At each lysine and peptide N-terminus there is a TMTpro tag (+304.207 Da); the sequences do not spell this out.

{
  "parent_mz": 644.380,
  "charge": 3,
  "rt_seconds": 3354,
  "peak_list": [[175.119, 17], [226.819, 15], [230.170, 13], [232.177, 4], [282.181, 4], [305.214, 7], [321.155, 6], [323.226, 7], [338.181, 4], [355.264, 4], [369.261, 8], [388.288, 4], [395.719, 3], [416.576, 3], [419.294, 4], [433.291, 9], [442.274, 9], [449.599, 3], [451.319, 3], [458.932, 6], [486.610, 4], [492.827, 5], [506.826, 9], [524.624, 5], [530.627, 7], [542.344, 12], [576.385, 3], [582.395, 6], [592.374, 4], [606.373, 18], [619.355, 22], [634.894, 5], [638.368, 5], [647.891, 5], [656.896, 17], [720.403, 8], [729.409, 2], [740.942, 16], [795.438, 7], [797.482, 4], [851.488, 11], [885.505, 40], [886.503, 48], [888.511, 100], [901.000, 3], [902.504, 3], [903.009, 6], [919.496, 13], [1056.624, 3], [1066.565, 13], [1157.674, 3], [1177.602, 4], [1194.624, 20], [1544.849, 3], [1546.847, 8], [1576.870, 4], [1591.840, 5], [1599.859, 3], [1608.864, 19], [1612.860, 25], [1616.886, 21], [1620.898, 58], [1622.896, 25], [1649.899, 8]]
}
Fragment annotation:
y1: 175.119
y2: 338.181
y5: 619.355
y6: 720.403
y8: 919.496
y9: 1066.565
y10: 1194.624
b1^2: 369.261
b2^2: 433.291
b3^2: 506.826
b4^2: 542.344
b5^2: 606.373
b6^2: 656.896
b8^2: 740.942
b9^2: 797.482
y2-NH3: 321.155
y10-NH3: 1177.602
b6-H2O^2: 647.891
PAL internal: 282.181
whole tag: 305.214
Sequence: KQFAQTPALYR
Match confidence: 99%
Modified residues: only the fixed ones; Monoisotopic mass: 1930.1286 Da; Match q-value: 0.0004; Order not fixed by the main ion series: P7-A8

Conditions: The sample was digested using trypsin. Mass spectrometer: Orbitrap Fusion Lumos.